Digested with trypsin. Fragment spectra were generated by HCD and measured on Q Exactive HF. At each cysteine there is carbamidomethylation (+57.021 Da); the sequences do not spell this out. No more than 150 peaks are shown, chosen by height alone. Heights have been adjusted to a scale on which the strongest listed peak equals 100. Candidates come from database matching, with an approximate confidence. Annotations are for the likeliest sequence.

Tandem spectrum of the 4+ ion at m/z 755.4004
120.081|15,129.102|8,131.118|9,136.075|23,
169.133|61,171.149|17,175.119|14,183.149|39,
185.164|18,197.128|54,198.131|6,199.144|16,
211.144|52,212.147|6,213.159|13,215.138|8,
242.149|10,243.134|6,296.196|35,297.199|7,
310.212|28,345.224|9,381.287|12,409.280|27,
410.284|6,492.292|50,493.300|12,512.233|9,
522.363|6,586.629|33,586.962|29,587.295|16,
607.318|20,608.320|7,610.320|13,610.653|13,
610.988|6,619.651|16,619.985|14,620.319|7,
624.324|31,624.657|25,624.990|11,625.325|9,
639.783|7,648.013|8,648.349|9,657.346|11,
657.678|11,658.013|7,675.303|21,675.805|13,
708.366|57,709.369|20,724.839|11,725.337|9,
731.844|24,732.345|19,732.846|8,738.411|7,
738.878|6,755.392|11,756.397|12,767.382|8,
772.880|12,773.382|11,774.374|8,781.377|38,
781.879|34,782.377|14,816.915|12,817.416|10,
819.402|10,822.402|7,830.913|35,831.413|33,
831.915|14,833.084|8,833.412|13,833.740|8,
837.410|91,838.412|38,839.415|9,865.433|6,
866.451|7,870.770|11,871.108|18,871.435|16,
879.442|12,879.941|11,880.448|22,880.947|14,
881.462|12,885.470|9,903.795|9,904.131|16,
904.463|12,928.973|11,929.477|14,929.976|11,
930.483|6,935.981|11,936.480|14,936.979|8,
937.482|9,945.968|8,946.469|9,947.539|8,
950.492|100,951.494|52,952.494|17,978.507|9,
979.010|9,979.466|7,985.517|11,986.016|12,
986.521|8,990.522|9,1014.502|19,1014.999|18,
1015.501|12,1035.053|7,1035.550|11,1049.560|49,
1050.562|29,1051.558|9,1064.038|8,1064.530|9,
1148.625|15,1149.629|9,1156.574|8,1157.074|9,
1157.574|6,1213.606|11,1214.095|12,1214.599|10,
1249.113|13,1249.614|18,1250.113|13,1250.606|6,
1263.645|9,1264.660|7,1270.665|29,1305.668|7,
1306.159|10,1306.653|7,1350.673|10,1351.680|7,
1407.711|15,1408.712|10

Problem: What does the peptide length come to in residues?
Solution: Residues: 28.

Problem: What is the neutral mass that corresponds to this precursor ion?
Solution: Multiplying (m/z − 1.00728) by 4 gives a neutral mass of 3017.572 Da.

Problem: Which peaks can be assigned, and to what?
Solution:
| m/z | ion |
|---|---|
| 120.081 | immonium F |
| 169.133 | internal-PV-CO |
| 171.149 | internal-VV-CO |
| 175.119 | y1 |
| 183.149 | a2 |
| 185.164 | internal-VL-CO |
| 197.128 | internal-PV |
| 198.131 | internal-PV 13C |
| 199.144 | internal-VV |
| 211.144 | b2 |
| 212.147 | b2 13C |
| 213.159 | internal-VL |
| 215.138 | internal-IE-CO |
| 243.134 | internal-IE |
| 296.196 | internal-PVV |
| 297.199 | internal-PVV 13C |
| 310.212 | b3 |
| 345.224 | y3 |
| 381.287 | a4 |
| 409.280 | b4 |
| 410.284 | b4 13C |
| 492.292 | y4 |
| 493.300 | y4 13C |
| 522.363 | b5 |
| 607.318 | y5 |
| 608.320 | y5 13C |
| 624.324 | b18 3+ |
| 624.657 | b18 3+ 13C |
| 624.990 | b18 3+ 13C2 |
| 625.325 | b18 3+ 13C3 |
| 657.346 | b19 3+ |
| 657.678 | b19 3+ 13C |
| 658.013 | b19 3+ 13C2 |
| 708.366 | y6 |
| 709.369 | y6 13C |
| 772.880 | y14 2+ |
| 773.382 | y14 2+ 13C |
| 819.402 | y7-H2O |
| 833.084 | y23 3+ |
| 833.412 | y23 3+ 13C |
| 833.740 | y23 3+ 13C2 |
| 837.410 | y7 |
| 838.412 | y7 13C |
| 839.415 | y7 13C2 |
| 870.770 | y24 3+ |
| 871.108 | y24 3+ 13C |
| 871.435 | y24 3+ 13C2 |
| 903.795 | y25 3+ |
| 904.131 | y25 3+ 13C |
| 904.463 | y25 3+ 13C2 |
| 935.981 | b18 2+ |
| 936.480 | b18 2+ 13C |
| 936.979 | b18 2+ 13C2 |
| 937.482 | b18 2+ 13C3 |
| 945.968 | y17 2+ |
| 946.469 | y17 2+ 13C |
| 950.492 | y8 |
| 951.494 | y8 13C |
| 952.494 | y8 13C2 |
| 985.517 | b19 2+ |
| 986.016 | b19 2+ 13C |
| 986.521 | b19 2+ 13C2 |
| 1014.502 | y18 2+ |
| 1014.999 | y18 2+ 13C |
| 1015.501 | y18 2+ 13C2 |
| 1035.053 | b20 2+ |
| 1035.550 | b20 2+ 13C |
| 1049.560 | y9 |
| 1050.562 | y9 13C |
| 1051.558 | y9 13C2 |
| 1064.038 | y19 2+ |
| 1148.625 | y10 |
| 1149.629 | y10 13C |
| 1156.574 | y21 2+ |
| 1157.074 | y21 2+ 13C |
| 1157.574 | y21 2+ 13C2 |
| 1213.606 | y22 2+ |
| 1249.113 | y23 2+ |
| 1249.614 | y23 2+ 13C |
| 1250.113 | y23 2+ 13C2 |
| 1250.606 | y23 2+ 13C3 |
| 1263.645 | y11 |
| 1305.668 | y24 2+ |
| 1306.159 | y24 2+ 13C |
| 1306.653 | y24 2+ 13C2 |
| 1350.673 | y12 |
| 1351.680 | y12 13C |
| 1407.711 | y13 |
| 1408.712 | y13 13C |

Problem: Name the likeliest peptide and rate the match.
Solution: LPVVLANGQVHAFQHGSDVVIETDFGLR, probability 99%

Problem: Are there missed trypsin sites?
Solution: None present.

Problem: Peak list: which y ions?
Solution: y1, y3, y4, y5, y6, y7, y8, y9, y10, y11, y12, y13, y14, y17, y18, y19, y21, y22, y23, y24 and y25.